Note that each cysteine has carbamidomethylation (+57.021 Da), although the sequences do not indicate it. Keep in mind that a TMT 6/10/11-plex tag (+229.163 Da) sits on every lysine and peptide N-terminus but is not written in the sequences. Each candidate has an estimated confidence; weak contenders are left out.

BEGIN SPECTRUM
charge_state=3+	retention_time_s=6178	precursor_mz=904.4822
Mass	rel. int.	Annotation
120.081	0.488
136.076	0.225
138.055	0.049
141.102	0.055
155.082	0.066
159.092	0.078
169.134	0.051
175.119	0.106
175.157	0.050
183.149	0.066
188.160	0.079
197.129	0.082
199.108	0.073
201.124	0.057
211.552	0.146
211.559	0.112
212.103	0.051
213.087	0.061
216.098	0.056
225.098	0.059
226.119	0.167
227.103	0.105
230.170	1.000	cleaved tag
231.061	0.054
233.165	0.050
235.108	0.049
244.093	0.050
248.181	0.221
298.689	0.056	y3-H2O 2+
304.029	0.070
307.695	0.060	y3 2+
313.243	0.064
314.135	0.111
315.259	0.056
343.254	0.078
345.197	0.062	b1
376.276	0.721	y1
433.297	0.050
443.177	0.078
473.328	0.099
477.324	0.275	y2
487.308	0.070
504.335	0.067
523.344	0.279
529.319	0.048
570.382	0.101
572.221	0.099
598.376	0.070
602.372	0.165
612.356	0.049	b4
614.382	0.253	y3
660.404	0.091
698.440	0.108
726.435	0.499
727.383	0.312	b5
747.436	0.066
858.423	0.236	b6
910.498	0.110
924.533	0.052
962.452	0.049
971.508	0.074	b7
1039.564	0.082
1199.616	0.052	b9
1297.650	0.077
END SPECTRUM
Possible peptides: {"DGPLN[Deamidated]MILDDGGDLTNLIHTK": "90%"}
Mods: deamidation on N5 | Chemical formula: C112[13C]8H197N27[15N]2O39S | Monoisotopic mass: 2710.4253 Da | Precursor mass error: -0.2 ppm | Cleavages seen: 9 of 20 | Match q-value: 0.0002 | Residues the ladder does not order: G2-L4, L8-D9, D10-I18

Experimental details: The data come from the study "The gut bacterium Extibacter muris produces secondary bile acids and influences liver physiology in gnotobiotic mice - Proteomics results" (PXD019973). The biological material was derived from Mus musculus. Liver lysed in urea/CHAPS buffer, desalted, TMT-10-plex labelled; nano-UPLC (C18, 150 min gradient) on Q Exactive HF; search against mouse UniProt in ProteomeDiscoverer 2.2. Sample conditions: material: liver. Proteolytic enzyme: trypsin. Acquisition instrument: Q Exactive HF.